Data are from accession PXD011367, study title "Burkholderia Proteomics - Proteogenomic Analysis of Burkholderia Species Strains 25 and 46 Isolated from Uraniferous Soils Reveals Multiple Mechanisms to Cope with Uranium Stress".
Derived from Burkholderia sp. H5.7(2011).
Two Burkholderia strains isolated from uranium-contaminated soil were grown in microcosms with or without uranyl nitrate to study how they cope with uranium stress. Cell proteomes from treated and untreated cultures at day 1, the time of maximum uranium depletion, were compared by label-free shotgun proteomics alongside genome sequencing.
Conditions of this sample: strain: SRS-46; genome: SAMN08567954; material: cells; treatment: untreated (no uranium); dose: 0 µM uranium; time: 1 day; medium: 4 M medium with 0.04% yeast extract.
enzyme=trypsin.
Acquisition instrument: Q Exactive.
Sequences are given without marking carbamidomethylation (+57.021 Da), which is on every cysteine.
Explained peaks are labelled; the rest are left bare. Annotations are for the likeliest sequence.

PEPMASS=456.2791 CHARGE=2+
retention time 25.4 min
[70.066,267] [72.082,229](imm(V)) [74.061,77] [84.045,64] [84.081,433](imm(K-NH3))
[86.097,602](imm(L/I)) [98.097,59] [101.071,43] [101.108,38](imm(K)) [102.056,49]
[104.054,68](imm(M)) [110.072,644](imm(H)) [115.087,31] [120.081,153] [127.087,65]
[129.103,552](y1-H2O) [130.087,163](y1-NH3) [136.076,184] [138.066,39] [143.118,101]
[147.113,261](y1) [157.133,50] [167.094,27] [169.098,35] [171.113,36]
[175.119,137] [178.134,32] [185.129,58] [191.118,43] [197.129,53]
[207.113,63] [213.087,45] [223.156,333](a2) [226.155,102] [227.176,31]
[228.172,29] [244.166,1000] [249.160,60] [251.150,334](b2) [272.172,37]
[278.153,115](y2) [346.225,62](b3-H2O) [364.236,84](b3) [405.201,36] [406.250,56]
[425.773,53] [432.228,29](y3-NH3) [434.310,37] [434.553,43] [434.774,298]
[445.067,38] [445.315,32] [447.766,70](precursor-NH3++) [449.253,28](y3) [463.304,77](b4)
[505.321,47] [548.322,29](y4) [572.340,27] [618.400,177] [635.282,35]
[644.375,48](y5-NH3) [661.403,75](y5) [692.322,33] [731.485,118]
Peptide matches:
* HLIVK(carb)MK, probable, 90%
Mods: carbamylation on K5
Elemental formula: C41H74N12O9S
Monoisotopic mass: 910.5422 Da
Matched intensity: 52%
Backbone bonds with an ion: 5 of 6
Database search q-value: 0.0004
Measured neutral mass: 910.544 Da
Order taken from the database: H1-L2